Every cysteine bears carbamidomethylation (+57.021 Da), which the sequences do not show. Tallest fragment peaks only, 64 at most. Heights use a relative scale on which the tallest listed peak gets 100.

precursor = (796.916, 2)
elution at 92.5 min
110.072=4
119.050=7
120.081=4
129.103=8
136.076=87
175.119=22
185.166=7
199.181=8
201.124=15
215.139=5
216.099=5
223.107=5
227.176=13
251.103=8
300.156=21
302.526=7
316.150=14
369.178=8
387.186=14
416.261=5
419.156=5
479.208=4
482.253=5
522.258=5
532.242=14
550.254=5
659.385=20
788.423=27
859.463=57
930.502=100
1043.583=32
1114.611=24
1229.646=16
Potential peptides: {"YSLDAIAAEATAAVAR": "secure"}
Monoisotopic mass: 1591.8206 Da
Matched intensity: 85%
Cleavages seen: 10 of 15
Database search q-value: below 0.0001
Precursor neutral mass: 1591.817 Da
Peak annotations:
930.50 → y10
136.08 → imm Y
859.46 → y9
1043.58 → y11
788.42 → y8
1114.61 → y12
175.12 → y1
300.16 → internal-LDA
659.39 → y7
1229.65 → y13
201.12 → internal-SL
387.19 → internal-SLDA
532.24 → b5-H2O
316.15 → internal-SLD
251.10 → b2
416.26 → y4
550.25 → b5
223.11 → a2
522.26 → a5
479.21 → b4

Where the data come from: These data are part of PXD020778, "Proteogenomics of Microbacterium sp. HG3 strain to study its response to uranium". The sample under study is from Microbacterium sp. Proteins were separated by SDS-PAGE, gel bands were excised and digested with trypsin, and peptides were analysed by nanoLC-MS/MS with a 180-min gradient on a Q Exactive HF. Sample details: strain: HG3. Proteins were cut into peptides with trypsin. Which instrument? Q Exactive HF.